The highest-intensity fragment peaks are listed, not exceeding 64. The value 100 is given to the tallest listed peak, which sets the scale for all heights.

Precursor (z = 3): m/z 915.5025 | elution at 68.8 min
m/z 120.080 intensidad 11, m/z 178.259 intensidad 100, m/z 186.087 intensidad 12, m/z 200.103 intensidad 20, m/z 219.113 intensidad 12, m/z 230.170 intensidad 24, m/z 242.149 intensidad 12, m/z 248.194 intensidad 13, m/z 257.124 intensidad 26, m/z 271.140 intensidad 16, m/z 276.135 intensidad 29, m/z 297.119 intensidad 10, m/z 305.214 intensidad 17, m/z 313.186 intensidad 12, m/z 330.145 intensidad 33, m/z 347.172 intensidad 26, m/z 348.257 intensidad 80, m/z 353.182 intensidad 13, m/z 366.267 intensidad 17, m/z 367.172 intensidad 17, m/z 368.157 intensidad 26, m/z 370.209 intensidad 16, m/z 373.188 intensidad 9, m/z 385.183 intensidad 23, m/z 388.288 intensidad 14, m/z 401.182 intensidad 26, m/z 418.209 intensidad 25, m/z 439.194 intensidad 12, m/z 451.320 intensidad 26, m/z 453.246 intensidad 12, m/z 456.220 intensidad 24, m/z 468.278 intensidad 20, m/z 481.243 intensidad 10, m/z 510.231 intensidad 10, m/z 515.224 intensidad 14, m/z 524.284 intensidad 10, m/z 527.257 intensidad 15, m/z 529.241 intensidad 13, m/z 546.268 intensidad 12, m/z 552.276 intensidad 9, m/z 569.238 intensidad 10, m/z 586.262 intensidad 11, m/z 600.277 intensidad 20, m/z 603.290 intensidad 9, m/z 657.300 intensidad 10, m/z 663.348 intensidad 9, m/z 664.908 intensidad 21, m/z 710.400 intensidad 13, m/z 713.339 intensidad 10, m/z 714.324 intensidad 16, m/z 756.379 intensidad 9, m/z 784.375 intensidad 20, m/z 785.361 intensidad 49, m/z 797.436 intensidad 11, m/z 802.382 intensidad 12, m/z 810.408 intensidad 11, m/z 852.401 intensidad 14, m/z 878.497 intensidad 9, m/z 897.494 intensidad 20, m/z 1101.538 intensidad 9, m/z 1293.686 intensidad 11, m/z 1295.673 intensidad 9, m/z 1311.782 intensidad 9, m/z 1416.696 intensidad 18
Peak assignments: 120.080 F immonium, 305.214 tag ion, 451.320 y1, 468.278 b1, 664.908 b6++, 710.400 b3, 797.436 b4, 878.497 b5-H2O, 1101.538 y6, 1311.782 b6-NH3, 1416.696 y9
Best candidate: [TMTpro]-YLESVK[TMTpro]PFANEDEYK[TMTpro]
Probability: 90%
Calculated monoisotopic mass: 2743.4890 Da | Precursor mass error: -1.2 ppm | Cleavages seen: 6 of 14 | From protein: Peroxisomal carnitine O-octanoyltransferase (Crot, Q9DC50) | Residues: 35-49

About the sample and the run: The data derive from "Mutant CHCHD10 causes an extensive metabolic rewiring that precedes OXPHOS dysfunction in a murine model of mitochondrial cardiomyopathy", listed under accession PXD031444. The specimen is from Mus musculus. Recorded for this sample: material: heart. enzyme=trypsin. Instrument and fragmentation method: Orbitrap Fusion Lumos, HCD.